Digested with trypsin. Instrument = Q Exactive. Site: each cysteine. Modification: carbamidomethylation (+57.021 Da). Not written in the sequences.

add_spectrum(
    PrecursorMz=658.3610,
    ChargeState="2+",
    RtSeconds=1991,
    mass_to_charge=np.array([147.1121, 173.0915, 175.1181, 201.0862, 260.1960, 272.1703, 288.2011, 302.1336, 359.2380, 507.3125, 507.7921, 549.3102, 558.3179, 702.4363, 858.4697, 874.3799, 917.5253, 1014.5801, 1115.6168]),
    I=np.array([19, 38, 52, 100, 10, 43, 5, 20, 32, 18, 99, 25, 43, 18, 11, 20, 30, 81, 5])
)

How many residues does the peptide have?
Length: 12 residues.

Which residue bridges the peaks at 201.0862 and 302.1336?
The gap is 101.0474, which matches threonine (T), residue mass 101.0477.

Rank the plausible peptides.
AETPSQTEIVLK (prob. 99%)

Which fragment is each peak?
147.1121 → y1
173.0915 → a2
201.0862 → b2
260.1960 → y2
302.1336 → b3
507.7921 → y9²⁺
549.3102 → y10-H2O²⁺
558.3179 → y10²⁺
702.4363 → y6
917.5253 → y8
1014.5801 → y9
1115.6168 → y10